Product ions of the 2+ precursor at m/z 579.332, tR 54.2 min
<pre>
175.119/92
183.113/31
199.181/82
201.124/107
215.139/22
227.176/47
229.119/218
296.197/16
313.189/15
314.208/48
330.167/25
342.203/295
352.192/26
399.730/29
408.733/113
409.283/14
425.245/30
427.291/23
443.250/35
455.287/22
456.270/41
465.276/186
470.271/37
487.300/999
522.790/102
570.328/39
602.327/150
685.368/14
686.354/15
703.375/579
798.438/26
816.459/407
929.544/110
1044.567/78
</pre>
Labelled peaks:
  175.12 y1 +R
  487.30 y4 +PSK
  602.33 y5 +D
  703.38 y6 +T
  352.19 y6^2
  816.46 y7 +L
  408.73 y7^2
  929.54 y8 +I
  465.28 y8^2
  1044.57 y9 +D
  522.79 y9^2
  229.12 b2 +LD
  342.20 b3 +I
  455.29 b4 +L
  470.27 y4-NH3
  685.37 y6-H2O
  686.35 y6-NH3
  399.73 y7-H2O^2
  456.27 y8-H2O^2
  201.12 a2
  314.21 a3
  427.29 a4
  570.33 p-H2O^2
  199.18 internal IL-CO
  215.14 internal LT
  227.18 internal IL
  313.19 internal PSK
  330.17 internal LTD
  443.25 internal DILT
Candidate: LDILTDPSKR 99%
Elemental formula: C50H88N14O17 | Intensity explained: 97% | From protein: Mediator of RNA polymerase II transcription subunit 15 (MED15, Q96RN5) | Residues: 570-579 | Taxon: Homo sapiens | Precursor neutral mass: 1156.649 Da | Stretches of unproven order: P7-K9

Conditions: In terms of species, the sample is from Homo sapiens. Note that fragmentation was by HCD.